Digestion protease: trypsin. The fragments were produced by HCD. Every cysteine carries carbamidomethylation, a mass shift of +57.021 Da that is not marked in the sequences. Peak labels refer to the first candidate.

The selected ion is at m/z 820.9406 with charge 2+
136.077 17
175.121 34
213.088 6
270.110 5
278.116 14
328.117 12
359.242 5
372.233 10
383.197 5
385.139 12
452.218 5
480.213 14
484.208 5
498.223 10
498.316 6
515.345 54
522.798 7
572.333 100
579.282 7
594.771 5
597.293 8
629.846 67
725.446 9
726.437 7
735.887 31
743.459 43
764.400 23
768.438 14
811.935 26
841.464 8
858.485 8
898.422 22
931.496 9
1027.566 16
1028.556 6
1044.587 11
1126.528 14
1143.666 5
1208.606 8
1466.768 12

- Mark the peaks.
  175.12 → y1+ +R
515.35 → y4+ +AIR
743.46 → y6+ +ID
858.49 → y7+ +D
1044.59 → y9+ +SV
522.80 → y9++
1143.67 → y10+ +V
572.33 → y10++
629.85 → y11++ +D
735.89 → y13++ +PD
764.40 → y14++ +G
383.20 → b4+
498.22 → b5+ +D
597.29 → b6+ +V
898.42 → b9+ +SVD
1126.53 → b11+ +ID
1466.77 → b14+ +AIR
498.32 → y4-NH3+
725.45 → y6-H2O+
726.44 → y6-NH3+
841.46 → y7-NH3+
1027.57 → y9-NH3+
480.21 → b5-H2O+
579.28 → b6-H2O+
811.94 → parent-H2O++
213.09 → internal-PD
270.11 → internal-GPD
328.12 → internal-PDD
385.14 → internal-GPDD

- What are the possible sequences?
  1. LGPDDVSVDIDAIRR, 99%